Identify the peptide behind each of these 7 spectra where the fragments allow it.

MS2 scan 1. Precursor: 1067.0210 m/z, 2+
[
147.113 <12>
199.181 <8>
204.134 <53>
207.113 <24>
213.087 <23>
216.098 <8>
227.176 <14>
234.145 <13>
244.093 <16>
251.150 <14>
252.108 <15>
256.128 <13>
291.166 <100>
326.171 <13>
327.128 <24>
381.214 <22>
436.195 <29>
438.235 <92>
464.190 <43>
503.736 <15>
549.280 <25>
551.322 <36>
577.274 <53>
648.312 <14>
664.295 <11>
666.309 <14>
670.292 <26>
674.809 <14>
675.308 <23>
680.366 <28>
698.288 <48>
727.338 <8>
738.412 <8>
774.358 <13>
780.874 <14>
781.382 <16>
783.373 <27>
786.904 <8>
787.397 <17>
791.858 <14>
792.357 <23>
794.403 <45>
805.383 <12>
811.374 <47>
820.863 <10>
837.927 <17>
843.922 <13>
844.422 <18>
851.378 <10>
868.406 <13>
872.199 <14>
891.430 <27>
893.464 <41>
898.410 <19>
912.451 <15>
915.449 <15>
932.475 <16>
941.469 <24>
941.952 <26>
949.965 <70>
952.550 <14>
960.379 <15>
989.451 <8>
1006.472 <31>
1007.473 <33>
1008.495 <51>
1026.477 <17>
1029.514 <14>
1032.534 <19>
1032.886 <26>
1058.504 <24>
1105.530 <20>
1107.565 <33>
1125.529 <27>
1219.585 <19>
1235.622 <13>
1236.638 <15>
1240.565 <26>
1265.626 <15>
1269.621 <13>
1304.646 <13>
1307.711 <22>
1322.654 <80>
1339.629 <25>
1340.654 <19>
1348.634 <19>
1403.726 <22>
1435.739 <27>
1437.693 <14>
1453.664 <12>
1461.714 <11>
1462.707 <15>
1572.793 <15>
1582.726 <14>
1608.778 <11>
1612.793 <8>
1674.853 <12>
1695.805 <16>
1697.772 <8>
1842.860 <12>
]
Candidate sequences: no peptide assigned

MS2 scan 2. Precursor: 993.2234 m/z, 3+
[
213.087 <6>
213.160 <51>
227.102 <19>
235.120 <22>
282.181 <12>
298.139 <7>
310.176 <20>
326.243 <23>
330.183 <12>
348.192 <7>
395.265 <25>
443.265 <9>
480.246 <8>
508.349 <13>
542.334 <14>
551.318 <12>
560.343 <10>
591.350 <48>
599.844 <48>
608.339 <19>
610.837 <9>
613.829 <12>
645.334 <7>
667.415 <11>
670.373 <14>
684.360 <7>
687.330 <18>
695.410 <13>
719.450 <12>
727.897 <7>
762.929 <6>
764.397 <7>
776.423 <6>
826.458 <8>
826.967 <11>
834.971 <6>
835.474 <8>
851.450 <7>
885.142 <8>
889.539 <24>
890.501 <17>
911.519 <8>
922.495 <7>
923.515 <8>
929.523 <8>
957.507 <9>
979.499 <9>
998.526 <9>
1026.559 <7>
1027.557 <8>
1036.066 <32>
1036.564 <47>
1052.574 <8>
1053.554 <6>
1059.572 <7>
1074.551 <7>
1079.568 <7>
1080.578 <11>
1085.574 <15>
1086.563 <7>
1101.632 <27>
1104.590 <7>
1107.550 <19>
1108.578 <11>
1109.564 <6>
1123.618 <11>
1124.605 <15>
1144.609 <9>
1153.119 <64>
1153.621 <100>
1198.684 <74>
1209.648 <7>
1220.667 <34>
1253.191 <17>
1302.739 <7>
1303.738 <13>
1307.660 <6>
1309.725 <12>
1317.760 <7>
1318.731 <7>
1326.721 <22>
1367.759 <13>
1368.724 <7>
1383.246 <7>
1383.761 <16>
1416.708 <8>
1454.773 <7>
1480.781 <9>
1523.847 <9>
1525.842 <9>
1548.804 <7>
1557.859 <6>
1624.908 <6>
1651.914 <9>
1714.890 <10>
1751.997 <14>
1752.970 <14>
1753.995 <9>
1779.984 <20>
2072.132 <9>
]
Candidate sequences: no confident match

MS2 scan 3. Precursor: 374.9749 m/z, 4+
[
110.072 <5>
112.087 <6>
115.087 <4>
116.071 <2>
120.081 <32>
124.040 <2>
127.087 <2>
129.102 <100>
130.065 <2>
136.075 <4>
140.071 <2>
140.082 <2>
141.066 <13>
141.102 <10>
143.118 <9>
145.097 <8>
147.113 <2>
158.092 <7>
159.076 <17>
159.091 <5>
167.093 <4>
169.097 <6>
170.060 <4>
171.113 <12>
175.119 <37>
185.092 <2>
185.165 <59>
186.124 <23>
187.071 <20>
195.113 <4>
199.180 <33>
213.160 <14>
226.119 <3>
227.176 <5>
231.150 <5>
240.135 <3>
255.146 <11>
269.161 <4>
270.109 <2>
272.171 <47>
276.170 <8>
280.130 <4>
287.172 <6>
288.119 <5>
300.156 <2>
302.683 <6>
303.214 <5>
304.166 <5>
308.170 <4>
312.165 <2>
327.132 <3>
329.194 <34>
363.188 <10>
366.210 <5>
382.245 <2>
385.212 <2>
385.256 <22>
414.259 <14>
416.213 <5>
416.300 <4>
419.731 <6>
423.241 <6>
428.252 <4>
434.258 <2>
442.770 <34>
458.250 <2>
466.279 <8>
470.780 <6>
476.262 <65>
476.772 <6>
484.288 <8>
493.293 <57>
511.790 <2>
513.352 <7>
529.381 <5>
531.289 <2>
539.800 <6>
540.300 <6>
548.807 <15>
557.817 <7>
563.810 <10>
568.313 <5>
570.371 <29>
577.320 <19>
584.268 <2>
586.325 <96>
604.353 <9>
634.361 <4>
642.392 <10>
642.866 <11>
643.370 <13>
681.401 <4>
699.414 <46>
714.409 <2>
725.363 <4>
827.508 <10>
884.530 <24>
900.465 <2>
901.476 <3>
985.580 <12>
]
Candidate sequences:
  VLLGETGKEK[+57.0215]LPR | uncertain
  VLLGETGKE[+57.0215]KLPR | outside chance
Interpreted peaks for the leading candidate: 112.087: imm(R-NH3), 141.066: internal TG-H2O, 143.118: internal LG-CO, 158.092: y1-NH3+, 159.076: internal TG, 171.113: internal LG, 175.119: y1+, 185.165: a2+, 186.124: internal GK, 187.071: internal GE, 199.180: internal LL-CO, 213.160: b2+, 227.176: internal LL, 255.146: y2-NH3+, 269.161: internal TGK-H2O, 270.109: internal GET-H2O, 272.171: y2+, 287.172: internal TGK, 288.119: internal GET, 300.156: internal LGE, 329.194: y8+++, 385.256: y3+, 414.259: y6++, 416.213: internal ETGK, 428.252: internal EK[+57.0215]L, 434.258: y7-NH3++, 442.770: y7++, 484.288: y8-H2O++, 493.293: y8++, 548.807: y9-H2O++, 557.817: y9++, 570.371: y4+, 577.320: y10-H2O++, 586.325: y10++, 604.353: b11-H2O++, 642.866: y11++, 643.370: y11++ M+1, 681.401: y5-H2O+, 699.414: y5+, 827.508: y6+, 884.530: y7+, 985.580: y8+

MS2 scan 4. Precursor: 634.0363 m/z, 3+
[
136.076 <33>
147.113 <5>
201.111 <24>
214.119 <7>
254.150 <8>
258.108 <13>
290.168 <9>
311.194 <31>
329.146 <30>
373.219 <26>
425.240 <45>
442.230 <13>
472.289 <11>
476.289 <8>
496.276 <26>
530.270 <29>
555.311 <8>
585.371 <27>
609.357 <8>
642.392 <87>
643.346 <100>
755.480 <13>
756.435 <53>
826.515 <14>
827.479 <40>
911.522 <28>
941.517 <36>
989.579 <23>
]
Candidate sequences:
  [+27.9949]-ASAALLDKLYALGLVPTR | favoured
  AS[+27.9949]AALLDKLYALGLVPTR | outside chance
Interpreted peaks for the leading candidate: 136.076: imm(Y), 258.108: b3+, 329.146: b4+, 373.219: y3+, 442.230: b5+, 472.289: y4+, 476.289: internal KLYA, 555.311: b6+, 585.371: y5+, 642.392: y6+, 755.480: y7+, 826.515: y8+, 911.522: b9+, 989.579: y9+

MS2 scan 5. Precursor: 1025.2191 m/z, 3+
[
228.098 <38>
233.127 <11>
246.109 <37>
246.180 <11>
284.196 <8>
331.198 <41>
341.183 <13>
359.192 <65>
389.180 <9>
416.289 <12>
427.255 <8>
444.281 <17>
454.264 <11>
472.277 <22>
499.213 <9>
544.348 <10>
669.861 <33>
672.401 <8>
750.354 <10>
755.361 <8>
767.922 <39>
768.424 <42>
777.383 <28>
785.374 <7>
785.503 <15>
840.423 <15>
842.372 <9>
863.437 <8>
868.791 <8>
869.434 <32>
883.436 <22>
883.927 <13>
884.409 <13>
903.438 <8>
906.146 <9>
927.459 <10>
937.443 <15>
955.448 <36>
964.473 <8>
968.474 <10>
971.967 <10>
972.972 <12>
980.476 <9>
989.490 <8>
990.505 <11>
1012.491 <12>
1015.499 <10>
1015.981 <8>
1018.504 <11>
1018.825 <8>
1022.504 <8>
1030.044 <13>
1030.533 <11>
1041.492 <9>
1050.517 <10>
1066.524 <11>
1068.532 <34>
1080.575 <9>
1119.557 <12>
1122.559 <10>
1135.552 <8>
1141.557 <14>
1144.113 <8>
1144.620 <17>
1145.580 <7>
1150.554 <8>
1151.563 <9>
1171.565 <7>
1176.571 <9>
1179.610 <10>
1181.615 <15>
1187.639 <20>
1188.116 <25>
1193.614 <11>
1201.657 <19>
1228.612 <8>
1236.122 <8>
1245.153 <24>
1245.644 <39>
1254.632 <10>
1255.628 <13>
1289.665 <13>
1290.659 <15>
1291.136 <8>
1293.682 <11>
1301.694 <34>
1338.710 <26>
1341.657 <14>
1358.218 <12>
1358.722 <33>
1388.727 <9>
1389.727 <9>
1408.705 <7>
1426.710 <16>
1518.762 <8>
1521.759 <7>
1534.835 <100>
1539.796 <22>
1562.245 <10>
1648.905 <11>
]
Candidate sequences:
  STGLILDSGATHTTAIPVHD[-18.0106]GYVLQQGIVK | probable
Monoisotopic mass: 3072.6244 Da
Interpreted peaks: 228.098: b3-H2O+, 246.109: b3+, 246.180: y2+, 284.196: internal GLI, 331.198: a4+, 341.183: b4-H2O+, 359.192: b4+, 416.289: y4+, 444.281: a5+, 454.264: b5-H2O+, 472.277: b5+, 544.348: y5+, 669.861: y12++, 672.401: y6+, 767.922: y14++, 768.424: y14++ M+1, 785.503: y7+, 1135.552: b12-H2O+, 1144.113: y22++, 1144.620: y22++ M+1, 1187.639: y23++, 1201.657: y11+, 1236.122: y24-H2O++, 1245.153: y24++, 1245.644: y24++ M+1, 1254.632: b13+, 1255.628: b13+ M+1, 1301.694: y25++, 1338.710: y12+, 1358.218: y26++, 1358.722: y26++ M+1, 1408.705: b15-H2O+, 1426.710: b15+, 1534.835: y14+, 1539.796: b16+

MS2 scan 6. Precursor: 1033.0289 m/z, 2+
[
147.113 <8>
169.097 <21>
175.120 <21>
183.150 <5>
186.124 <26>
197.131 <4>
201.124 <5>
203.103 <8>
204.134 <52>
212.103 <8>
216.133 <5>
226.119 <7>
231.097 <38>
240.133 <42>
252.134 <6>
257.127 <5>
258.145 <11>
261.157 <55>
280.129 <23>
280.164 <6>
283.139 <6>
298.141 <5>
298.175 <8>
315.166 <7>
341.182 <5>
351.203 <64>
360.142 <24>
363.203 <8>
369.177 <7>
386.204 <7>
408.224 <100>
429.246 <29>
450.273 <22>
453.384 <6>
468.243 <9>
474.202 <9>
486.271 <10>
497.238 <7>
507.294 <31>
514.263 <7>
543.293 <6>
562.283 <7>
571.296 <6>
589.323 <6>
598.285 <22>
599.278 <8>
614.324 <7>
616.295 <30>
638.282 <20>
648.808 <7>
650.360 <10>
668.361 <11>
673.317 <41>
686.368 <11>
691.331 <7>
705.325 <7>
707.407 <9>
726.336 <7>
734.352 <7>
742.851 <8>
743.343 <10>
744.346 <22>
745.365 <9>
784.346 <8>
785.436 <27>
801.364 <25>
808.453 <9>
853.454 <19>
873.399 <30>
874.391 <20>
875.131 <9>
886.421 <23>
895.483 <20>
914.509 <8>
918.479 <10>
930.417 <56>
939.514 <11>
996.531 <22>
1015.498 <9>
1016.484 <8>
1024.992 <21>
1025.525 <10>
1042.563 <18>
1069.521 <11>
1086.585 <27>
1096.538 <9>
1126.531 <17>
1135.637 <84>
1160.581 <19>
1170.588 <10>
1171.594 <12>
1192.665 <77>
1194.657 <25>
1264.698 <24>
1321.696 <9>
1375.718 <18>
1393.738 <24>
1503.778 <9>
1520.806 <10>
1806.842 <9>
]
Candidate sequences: no confident match

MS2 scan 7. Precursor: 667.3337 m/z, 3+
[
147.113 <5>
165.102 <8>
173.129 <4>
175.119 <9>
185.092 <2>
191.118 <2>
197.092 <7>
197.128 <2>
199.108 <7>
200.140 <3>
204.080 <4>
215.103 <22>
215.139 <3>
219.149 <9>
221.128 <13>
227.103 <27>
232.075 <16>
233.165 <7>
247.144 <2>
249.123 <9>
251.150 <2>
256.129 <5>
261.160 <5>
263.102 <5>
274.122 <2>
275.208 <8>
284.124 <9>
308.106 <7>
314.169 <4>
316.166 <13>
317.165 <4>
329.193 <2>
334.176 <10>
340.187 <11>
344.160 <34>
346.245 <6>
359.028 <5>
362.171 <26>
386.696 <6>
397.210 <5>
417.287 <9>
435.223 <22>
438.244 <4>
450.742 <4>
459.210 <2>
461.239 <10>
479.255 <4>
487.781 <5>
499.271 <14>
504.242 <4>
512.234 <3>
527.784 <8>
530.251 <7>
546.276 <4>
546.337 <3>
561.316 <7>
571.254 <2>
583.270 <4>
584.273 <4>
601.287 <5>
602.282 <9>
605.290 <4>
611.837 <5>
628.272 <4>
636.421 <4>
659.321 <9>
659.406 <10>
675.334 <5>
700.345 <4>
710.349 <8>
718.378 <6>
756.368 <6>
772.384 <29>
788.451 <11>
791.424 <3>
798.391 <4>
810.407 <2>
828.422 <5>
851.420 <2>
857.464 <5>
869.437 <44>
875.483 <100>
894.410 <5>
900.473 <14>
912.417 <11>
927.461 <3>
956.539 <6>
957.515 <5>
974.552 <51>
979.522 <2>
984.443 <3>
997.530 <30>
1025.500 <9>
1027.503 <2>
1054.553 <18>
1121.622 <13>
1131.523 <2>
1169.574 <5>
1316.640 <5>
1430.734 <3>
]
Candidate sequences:
  GK[+14.0157]C[+57.0215]GLPEIFDPPEELER | outside chance
Interpreted peaks: 175.119: y1+, 200.140: b2+, 314.169: b6++, 386.696: y6++, 675.334: y5+, 756.368: b7+, 772.384: y6+, 851.420: y7-H2O+, 869.437: y7+, 1131.523: y9+

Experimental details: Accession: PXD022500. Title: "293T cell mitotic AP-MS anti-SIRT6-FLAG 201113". Source organism: Homo sapiens. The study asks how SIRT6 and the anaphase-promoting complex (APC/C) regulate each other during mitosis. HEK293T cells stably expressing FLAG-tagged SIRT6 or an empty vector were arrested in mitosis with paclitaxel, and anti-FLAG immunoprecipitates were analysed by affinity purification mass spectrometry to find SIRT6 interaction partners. The sample: strain: HEK293T; material: cells; treatment: paclitaxel (mitotic arrest); time: mitosis; medium: DMEM with 10% fetal bovine serum; extract: anti-FLAG immunoprecipitation, in-gel digest. The proteins had been digested by trypsin. Mass spectrometer Q Exactive HF, fragmentation HCD.